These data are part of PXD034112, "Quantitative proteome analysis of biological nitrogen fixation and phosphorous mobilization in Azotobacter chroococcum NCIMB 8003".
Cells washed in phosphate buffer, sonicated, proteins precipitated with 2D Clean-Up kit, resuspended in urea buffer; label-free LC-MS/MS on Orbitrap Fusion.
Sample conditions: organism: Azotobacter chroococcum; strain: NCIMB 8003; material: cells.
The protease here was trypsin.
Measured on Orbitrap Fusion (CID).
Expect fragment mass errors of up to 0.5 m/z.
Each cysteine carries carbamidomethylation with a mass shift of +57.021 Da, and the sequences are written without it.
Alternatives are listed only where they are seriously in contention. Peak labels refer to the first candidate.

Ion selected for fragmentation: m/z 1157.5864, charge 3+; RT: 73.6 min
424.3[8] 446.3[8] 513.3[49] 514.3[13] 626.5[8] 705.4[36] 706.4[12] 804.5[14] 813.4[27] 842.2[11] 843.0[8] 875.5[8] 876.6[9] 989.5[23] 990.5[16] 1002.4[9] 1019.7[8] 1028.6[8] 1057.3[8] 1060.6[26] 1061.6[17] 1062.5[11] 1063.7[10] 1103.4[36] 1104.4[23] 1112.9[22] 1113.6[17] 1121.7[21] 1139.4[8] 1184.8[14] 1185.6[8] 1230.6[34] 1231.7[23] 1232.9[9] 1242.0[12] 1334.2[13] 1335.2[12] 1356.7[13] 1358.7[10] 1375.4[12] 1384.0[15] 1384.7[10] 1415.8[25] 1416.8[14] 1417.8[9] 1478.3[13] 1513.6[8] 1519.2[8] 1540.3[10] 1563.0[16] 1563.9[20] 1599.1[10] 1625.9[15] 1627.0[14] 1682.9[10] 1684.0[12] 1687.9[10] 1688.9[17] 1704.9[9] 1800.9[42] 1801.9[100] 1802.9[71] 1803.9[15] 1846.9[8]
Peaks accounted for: y4 at 446.3 | y7 +GMA at 705.4 | y8 +V at 804.5 | y9 +A at 875.5 | y10 +N at 989.5 | y11 +A at 1060.6 | y13 +GI at 1230.6 | y14 +Q at 1358.7 | y15 +G at 1415.8 | y17 +PL at 1625.9 | y17 2+ at 813.4 | y18 +G at 1682.9 | y18 2+ at 842.2 | y25 2+ at 1184.8 | b9 at 1002.4 | b10 +T at 1103.4 | b13 +PGV at 1356.7 | b16 +ETT at 1687.9 | b20 2+ at 1028.6 | b21 2+ +G at 1057.3 | b25 2+ at 1242.0 | b27 2+ +NA at 1334.2 | b28 2+ +V at 1384.0 | b31 2+ +GMA at 1513.6 | b32 2+ +V at 1563.0 | b20-H2O 2+ at 1019.7 | y7 13C at 706.4 | y10 13C at 990.5 | y11 13C at 1061.6 | b10 13C at 1104.4 | y13 13C at 1231.7 | y15 13C at 1416.8 | y17 13C at 1627.0 | y18 13C at 1684.0
Call: TPGHPEYGYTPGVETTTGPLGQGIANAVGMAVAEK 0.45 or TPGHPEYGYTPGVETTTGPLGQGLANAVGMAVAEK 0.45
I/L variants: identical fragment masses.